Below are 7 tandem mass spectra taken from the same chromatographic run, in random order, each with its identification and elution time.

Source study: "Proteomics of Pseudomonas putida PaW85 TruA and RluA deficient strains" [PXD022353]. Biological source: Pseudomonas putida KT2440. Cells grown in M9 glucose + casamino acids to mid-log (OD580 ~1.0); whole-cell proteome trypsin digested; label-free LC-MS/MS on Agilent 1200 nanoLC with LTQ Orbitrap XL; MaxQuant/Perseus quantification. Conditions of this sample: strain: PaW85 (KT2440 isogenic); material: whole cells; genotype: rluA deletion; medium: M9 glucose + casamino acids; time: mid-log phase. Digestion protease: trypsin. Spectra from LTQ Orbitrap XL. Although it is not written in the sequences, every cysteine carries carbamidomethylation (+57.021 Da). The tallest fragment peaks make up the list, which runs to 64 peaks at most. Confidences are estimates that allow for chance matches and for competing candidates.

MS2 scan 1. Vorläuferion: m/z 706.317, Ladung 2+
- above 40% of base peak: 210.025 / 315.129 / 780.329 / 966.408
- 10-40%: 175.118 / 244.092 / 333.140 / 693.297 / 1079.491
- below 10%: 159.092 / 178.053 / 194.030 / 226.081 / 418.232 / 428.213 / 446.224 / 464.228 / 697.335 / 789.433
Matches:
1. SSSALWSNDSMAR: high, 99%
Marked peaks:
159.092	immonium W
175.118	y1
244.092	b3-H2O
315.129	b4-H2O
333.140	b4
428.213	b5-H2O
446.224	b5
464.228	y4
693.297	y6
780.329	y7
966.408	y8
1079.491	y9
RT: 111.0 min

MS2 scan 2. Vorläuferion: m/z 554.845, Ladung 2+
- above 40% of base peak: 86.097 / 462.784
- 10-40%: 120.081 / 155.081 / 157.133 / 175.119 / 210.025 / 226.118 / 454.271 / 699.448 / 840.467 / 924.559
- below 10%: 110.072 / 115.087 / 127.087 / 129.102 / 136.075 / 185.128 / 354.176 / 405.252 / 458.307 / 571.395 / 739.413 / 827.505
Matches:
1. LAPQQLAVLR: high, 99%
Marked peaks:
86.097	immonium L/I
157.133	a2
175.119	y1
185.128	b2
226.118	internal PQ
354.176	internal PQQ
454.271	y8-NH3^2+
458.307	y4
462.784	y8^2+
571.395	y5
699.448	y6
827.505	y7
924.559	y8
RT: 130.1 min

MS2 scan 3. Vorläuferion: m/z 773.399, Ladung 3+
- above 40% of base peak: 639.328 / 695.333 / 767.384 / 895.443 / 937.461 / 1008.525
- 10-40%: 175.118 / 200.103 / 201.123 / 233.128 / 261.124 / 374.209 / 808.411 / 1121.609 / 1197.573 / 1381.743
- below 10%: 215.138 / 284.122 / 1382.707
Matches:
1. HTIEDVLEPYLIQQGYIMR: high, 99%
Marked peaks:
175.118	y1
215.138	internal TI
233.128	internal PY-CO
261.124	internal PY
374.209	internal PYL
639.328	y5
695.333	b6
767.384	y6
808.411	b7
895.443	y7
937.461	b8
1008.525	y8
1121.609	y9
1197.573	b10
RT: 224.8 min

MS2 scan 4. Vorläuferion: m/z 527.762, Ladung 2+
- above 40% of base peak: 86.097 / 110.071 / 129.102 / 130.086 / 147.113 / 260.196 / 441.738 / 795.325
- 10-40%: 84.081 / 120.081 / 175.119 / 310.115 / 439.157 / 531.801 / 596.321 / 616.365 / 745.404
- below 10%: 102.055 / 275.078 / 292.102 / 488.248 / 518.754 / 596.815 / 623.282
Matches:
1. GDHELNEIK: high, 99%
Marked peaks:
84.081	immonium K-NH3
86.097	immonium L/I
102.055	immonium E
110.071	immonium H
129.102	y1-H2O
130.086	y1-NH3
147.113	y1
260.196	y2
292.102	b3-H2O
310.115	b3
439.157	b4
441.738	y7^2+
518.754	prec-H2O^2+
616.365	y5
745.404	y6
795.325	b7
RT: 45.8 min

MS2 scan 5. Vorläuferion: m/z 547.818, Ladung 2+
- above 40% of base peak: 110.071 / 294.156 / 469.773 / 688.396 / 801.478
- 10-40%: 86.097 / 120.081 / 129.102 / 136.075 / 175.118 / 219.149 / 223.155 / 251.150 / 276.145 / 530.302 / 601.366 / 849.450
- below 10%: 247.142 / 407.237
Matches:
1. GVHLSALIER: high, 99%
Marked peaks:
86.097	immonium L/I
110.071	immonium H
129.102	a2
175.118	y1
223.155	internal HL-CO
251.150	internal HL
276.145	b3-H2O
294.156	b3
407.237	b4
469.773	y8^2+
601.366	y5
688.396	y6
801.478	y7
RT: 114.5 min

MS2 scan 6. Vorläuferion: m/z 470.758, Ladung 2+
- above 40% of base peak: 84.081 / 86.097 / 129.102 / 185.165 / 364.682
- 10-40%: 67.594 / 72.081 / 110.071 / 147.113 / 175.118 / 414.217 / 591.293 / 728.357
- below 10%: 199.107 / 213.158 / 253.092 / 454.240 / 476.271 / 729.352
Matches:
1. LVHDLSEK: high, 99%
Marked peaks:
72.081	immonium V
84.081	immonium K-NH3
86.097	immonium L/I
110.071	immonium H
129.102	y1-H2O
147.113	y1
185.165	a2
213.158	b2
253.092	internal HD
364.682	y6^2+
414.217	y7^2+
476.271	y4
591.293	y5
728.357	y6
RT: 39.5 min

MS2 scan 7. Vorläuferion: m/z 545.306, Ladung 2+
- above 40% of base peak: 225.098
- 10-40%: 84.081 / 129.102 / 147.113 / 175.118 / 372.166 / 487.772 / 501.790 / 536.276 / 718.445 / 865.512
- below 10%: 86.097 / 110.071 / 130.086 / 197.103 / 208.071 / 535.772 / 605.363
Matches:
1. SHFLTTQKK: high, 99%
Marked peaks:
84.081	immonium K-NH3
86.097	immonium L/I
110.071	immonium H
129.102	y1-H2O
130.086	y1-NH3
147.113	y1
197.103	a2
225.098	b2
372.166	b3
501.790	y8^2+
605.363	y5
718.445	y6
865.512	y7
RT: 32.6 min